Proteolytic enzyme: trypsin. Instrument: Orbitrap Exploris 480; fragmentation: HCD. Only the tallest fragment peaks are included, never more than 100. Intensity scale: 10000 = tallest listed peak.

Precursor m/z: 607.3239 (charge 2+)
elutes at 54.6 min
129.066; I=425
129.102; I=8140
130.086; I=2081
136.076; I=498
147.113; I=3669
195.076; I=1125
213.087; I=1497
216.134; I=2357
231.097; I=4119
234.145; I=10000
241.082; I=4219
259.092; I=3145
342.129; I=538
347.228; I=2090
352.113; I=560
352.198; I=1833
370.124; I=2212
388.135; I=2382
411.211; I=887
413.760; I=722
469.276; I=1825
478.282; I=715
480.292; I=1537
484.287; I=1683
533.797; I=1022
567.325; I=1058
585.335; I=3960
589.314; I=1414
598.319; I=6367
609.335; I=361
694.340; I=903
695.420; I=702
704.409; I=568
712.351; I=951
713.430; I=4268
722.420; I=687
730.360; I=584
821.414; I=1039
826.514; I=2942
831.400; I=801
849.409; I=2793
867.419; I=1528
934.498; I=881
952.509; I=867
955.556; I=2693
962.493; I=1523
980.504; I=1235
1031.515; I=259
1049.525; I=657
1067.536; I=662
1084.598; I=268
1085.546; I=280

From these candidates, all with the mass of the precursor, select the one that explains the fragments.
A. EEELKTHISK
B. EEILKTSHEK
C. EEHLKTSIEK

EEELKTHISK, listed as A. Number of matched b and y ions: 17 for A, 6 for B and 6 for C.

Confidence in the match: 99%
Assignments: {"y1-H2O": 129.102, "y1-NH3": 130.086, "y1": 147.113, "y2-H2O": 216.134, "a2": 231.097, "y2": 234.145, "b2-H2O": 241.082, "b2": 259.092, "y3": 347.228, "int(THI)": 352.198, "b3-H2O": 370.124, "b3": 388.135, "y7++": 413.760, "y8-H2O++": 469.276, "y8++": 478.282, "int(LKTH)": 480.292, "y4": 484.287, "y9-H2O++": 533.797, "y5-H2O": 567.325, "y5": 585.335, "prec-H2O++": 598.319, "y6-H2O": 695.420, "b6-H2O": 712.351, "y6": 713.430, "b6": 730.360, "y7": 826.514, "b7-H2O": 849.409, "b7": 867.419, "a8": 952.509, "y8": 955.556, "b8-H2O": 962.493, "b8": 980.504, "b9-H2O": 1049.525, "b9": 1067.536, "y9": 1084.598}